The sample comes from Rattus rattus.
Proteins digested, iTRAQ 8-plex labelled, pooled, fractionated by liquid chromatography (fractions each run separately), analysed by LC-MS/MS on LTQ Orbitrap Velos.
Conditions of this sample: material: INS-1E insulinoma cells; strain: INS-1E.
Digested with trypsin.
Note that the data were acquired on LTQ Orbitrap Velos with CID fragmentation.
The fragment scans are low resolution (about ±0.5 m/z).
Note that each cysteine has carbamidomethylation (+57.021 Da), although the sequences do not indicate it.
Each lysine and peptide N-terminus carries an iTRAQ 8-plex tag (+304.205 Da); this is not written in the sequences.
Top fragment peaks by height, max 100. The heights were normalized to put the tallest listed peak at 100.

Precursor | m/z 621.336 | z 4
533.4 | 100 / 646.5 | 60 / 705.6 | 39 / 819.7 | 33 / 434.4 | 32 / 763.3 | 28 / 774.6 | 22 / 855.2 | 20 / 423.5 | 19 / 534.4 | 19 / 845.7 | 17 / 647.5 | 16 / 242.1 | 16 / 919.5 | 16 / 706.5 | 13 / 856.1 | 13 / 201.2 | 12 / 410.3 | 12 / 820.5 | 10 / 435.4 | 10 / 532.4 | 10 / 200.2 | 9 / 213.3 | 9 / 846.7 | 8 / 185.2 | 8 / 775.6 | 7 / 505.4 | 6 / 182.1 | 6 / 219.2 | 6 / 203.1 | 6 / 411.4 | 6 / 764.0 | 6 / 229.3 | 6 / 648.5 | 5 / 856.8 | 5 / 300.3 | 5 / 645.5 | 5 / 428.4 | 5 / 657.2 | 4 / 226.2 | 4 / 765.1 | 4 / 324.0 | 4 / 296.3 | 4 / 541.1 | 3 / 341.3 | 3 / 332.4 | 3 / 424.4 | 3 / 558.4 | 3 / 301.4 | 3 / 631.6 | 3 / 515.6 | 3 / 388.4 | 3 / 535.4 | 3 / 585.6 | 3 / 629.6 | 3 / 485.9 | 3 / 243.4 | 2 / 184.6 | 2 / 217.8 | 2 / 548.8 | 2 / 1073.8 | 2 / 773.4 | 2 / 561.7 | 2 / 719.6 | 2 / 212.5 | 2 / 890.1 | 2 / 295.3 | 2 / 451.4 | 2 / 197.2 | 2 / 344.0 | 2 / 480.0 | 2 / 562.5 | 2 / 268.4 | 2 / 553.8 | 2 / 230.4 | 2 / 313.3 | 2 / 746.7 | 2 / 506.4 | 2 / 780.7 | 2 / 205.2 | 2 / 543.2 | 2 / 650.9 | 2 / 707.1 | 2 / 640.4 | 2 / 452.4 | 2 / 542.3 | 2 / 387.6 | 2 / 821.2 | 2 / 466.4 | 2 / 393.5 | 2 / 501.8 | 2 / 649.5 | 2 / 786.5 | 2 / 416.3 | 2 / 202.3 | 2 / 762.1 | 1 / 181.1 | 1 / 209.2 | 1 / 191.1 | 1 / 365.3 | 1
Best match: EVLQALDPQVDYLRDFTR - 0.99
PTMs: only the fixed ones | Matched intensity: 58% | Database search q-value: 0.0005 | Protein match: Microtubule-actin cross-linking factor 1 (Macf1, D3ZHV2) | Position in protein: 2995-3012 | Residues the ladder does not order: P8-D11, Y12-R18
Labelled peaks:
533.4 → b2
646.5 → b3
705.6 → y11 2+
819.7 → y13 2+
434.4 → b1
763.3 → y12 2+
774.6 → b4
855.2 → y14 2+
423.5 → b5 2+ or y3
534.4 → b2 iso1
845.7 → b5
647.5 → b3 iso1
435.4 → b1 iso1
846.7 → b5 iso1
775.6 → b4 iso1
505.4 → a2
485.9 → y7 2+
1073.8 → b7